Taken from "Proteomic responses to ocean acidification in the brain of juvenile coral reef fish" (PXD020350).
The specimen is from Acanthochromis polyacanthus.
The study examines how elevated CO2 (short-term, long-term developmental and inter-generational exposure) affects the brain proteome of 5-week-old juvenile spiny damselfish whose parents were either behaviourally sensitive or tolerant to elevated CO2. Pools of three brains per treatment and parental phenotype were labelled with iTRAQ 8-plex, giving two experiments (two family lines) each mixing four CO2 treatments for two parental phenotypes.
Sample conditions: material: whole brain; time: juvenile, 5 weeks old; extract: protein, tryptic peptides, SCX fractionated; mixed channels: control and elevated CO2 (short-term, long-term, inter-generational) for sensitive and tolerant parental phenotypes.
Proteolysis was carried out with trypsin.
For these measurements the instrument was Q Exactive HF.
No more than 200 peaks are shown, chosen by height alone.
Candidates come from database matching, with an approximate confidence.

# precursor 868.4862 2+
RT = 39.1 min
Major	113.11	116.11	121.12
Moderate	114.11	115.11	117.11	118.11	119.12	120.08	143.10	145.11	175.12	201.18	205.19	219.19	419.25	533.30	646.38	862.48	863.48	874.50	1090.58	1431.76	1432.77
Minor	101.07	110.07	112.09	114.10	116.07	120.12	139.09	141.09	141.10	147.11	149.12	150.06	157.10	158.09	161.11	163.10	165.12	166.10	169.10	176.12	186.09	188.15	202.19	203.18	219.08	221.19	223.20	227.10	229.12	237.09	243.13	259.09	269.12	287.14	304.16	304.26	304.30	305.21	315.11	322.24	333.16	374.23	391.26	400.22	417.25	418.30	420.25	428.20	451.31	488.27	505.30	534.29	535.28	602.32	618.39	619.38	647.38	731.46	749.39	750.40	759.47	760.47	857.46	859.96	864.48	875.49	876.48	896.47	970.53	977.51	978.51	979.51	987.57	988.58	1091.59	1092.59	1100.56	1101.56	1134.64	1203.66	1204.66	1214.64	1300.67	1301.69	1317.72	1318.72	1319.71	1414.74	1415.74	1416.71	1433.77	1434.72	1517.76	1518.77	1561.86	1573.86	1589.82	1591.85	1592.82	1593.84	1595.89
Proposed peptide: [iTRAQ8plex]-NNLLDLFGQIER
Reliability: confident, 99%
Close rivals: nothing close
Elemental formula: C70[13C]7H126N21[15N]O23
Calculated monoisotopic mass: 1734.9571 Da
Precursor error: +0.4 ppm
Bonds covered: 10 of 11
Observed mass: 1734.958 Da
Stretches of unproven order: G8-Q9
Annotation:
101.07 → immonium Q
112.09 → immonium R-NH3
113.11 → reporter ion
114.10 → reporter ion
114.11 → reporter ion
115.11 → reporter ion
116.11 → reporter ion
117.11 → reporter ion
118.11 → reporter ion
119.12 → reporter ion
120.12 → reporter ion
121.12 → reporter ion
158.09 → y1-NH3
175.12 → y1
176.12 → y1 isotope
186.09 → int GQ
229.12 → int LD
243.13 → int IE
287.14 → y2-NH3
304.16 → y2
333.16 → int FGQ
391.26 → a1
400.22 → y3-NH3
417.25 → y3
419.25 → b1
505.30 → a2
533.30 → b2
602.32 → y5
618.39 → a3
646.38 → b3
647.38 → b3 isotope
749.39 → y6
750.40 → y6 isotope
759.47 → b4
760.47 → b4 isotope
857.46 → b5-NH3
859.96 → prec-NH3^2+
862.48 → y7
863.48 → y7 isotope
864.48 → y7 2nd isotope
874.50 → b5
875.49 → b5 isotope
970.53 → b6-NH3
977.51 → y8
978.51 → y8 isotope
979.51 → y8 2nd isotope
987.57 → b6
988.58 → b6 isotope
1090.58 → y9
1091.59 → y9 isotope
1092.59 → y9 2nd isotope
1134.64 → b7
1203.66 → y10
1204.66 → y10 isotope
1300.67 → y11-NH3
1301.69 → b9-H2O
1317.72 → y11
1318.72 → y11 isotope
1319.71 → y11 2nd isotope
1561.86 → b11